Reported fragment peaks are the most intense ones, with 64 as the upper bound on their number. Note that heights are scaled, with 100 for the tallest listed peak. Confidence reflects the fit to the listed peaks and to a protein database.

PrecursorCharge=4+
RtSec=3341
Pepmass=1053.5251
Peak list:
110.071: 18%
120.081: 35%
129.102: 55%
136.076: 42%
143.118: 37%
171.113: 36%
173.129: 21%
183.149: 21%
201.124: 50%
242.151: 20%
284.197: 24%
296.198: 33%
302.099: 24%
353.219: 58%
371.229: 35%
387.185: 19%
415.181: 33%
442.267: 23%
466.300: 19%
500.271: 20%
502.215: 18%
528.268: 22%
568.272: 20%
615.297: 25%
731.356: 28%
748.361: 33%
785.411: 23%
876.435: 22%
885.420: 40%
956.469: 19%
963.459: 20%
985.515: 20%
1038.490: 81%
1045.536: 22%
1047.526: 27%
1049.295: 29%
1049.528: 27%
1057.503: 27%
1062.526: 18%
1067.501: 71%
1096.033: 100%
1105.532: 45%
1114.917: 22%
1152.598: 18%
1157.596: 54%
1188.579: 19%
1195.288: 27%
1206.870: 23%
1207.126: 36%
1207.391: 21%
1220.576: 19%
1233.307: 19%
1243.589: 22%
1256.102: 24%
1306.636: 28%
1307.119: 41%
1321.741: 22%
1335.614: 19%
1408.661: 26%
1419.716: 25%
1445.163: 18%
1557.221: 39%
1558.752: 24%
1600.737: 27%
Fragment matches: 110.071: imm(H), 120.081: imm(F), 136.076: imm(Y), 143.118: a2, 171.113: b2, 173.129: int LS-CO, 201.124: int LS, 284.197: b3, 302.099: int GED, 353.219: b4-H2O, 371.229: b4, 387.185: int SLGE, 415.181: int LGED, 466.300: b5-H2O, 748.361: y7, 785.411: b8, 885.420: y8, 1038.490: y28^3+, 1057.503: y10, 1067.501: y29^3+, 1220.576: y21^2+, 1256.102: y22^2+, 1335.614: y12, 1408.661: y25^2+, 1557.221: y28^2+, 1600.737: y29^2+
First choice: GILSLGEDLISPEAGFTAEDLDKLDYLFMTAHSANETAR (very likely, 90%)
Chemical formula: C185H288N46O64S
Theoretical neutral mass: 4210.0416 Da
Error: +7.0 ppm
Explained intensity: 46%
Source protein: Ferredoxin (Amuc_1611, B2ULY7)
Protein's organism: Akkermansia muciniphila
Measured neutral mass: 4210.071 Da

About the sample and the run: Origin (species): Akkermansia muciniphila ATCC BAA-835. Experimental condition: strain: MucT (ATCC BAA-835); material: cells; medium: basal medium; treatment: vehicle control; time: 21 h. The protease here was trypsin. Measured on Orbitrap Exploris 480 (HCD).